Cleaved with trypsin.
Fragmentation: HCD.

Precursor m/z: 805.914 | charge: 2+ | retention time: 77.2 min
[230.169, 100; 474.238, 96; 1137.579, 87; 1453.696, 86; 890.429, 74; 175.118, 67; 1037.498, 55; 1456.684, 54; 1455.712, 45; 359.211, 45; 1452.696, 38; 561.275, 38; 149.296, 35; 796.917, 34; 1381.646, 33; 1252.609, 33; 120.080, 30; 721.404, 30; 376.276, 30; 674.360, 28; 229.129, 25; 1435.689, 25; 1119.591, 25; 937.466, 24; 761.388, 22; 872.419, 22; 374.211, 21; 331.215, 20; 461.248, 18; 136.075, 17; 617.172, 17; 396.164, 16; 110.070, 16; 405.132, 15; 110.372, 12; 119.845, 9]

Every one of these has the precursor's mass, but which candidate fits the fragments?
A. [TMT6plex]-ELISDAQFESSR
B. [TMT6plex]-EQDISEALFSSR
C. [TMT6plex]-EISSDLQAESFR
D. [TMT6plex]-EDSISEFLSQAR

Choice D, [TMT6plex]-EDSISEFLSQAR.

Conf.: almost certain, 99%
Fragment matches:
120.080,immonium F
175.118,y1
229.129,y2-NH3
230.169,cleaved tag
331.215,a1
359.211,b1
374.211,y3
461.248,y4
474.238,b2
561.275,b3
674.360,b4
721.404,y6
761.388,b5
796.917,precursor-H2O^2
872.419,b6-H2O
890.429,b6
937.466,y8
1037.498,b7
1119.591,y10-H2O
1137.579,y10
1252.609,y11